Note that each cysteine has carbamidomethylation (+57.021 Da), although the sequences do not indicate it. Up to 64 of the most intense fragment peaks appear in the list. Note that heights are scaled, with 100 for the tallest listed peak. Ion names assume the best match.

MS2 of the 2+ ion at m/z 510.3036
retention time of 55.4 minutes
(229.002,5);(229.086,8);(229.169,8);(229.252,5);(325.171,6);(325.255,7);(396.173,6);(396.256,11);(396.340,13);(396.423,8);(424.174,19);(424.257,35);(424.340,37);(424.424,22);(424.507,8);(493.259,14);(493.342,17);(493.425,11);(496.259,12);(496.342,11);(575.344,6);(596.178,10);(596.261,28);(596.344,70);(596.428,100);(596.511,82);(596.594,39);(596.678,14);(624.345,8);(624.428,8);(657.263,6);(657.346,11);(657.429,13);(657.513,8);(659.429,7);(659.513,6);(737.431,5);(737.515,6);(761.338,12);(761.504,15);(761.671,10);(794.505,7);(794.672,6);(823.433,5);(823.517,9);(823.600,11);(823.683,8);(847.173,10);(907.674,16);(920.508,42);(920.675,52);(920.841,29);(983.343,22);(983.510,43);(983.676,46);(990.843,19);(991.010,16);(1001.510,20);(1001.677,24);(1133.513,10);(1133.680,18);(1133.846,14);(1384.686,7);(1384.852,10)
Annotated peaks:
596.344	y6
920.508	y9 +PNI
424.257	b4
396.256	a4
What it could be: {"VPNIPGAVPR": 0.50, "other": 0.50}

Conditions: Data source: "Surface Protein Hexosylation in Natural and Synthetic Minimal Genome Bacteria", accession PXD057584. Species in the dataset: Mycoplasmoides genitalium G37 and Mycoplasma mycoides subsp. capri str. GM12. Experimental condition: strain: JCVI-Syn3A; material: membrane-enriched cell fraction; genotype: synthetic minimal genome; medium: SP4 medium with 3 mg/mL maltose; time: stationary phase; extract: trypsin/Lys-C digest, C18 cleanup. Proteins were cut into peptides with trypsin. Note that the instrument was LTQ Orbitrap Velos Pro.